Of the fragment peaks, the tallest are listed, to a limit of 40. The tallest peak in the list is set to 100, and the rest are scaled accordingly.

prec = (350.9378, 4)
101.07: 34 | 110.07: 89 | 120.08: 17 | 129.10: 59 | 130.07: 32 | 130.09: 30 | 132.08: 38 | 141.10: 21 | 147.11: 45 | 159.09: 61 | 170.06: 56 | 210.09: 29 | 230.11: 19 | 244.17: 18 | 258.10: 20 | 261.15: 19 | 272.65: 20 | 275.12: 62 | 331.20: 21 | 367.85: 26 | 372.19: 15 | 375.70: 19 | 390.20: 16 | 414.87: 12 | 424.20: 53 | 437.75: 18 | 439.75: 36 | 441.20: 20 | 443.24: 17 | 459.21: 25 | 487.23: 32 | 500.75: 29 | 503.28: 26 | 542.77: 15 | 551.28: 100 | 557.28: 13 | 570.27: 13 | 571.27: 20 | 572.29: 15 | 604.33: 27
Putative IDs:
1) HHPSIQPTLEGGK (confidence 99%)
Calculated mass: 1399.7208 Da | Share of listed intensity explained: 41% | Bond coverage: 8 of 12 | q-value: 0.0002 | Protein: Electron transfer flavoprotein-ubiquinone oxidoreductase, mitochondrial (Etfdh, Q921G7) | Protein positions: 344-356 | Protein's organism: Mus musculus | Measured neutral mass: 1399.722 Da | Order not fixed by the main ion series: P3-S4, Q6-P7
Ion assignments: {"imm. Q": 101.07, "imm. H": 110.07, "y1-H2O": 129.10, "y1-NH3": 130.09, "y1": 147.11, "b4++": 230.11, "y3": 261.15, "b2": 275.12, "y4-H2O": 372.19, "y4": 390.20, "b4-H2O": 441.20, "b4": 459.21, "y5": 503.28, "b5": 572.29, "y6": 604.33}

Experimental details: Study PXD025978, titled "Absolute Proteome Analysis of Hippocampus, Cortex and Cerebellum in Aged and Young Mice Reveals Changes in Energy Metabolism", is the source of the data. Sample source (organism): Mus musculus. Conditions of this sample: strain: C57BL/10J; extract: SDS lysate, MED FASP LysC and trypsin digest. Digested with trypsin. The spectra come from Q Exactive HF, and fragmentation was by HCD.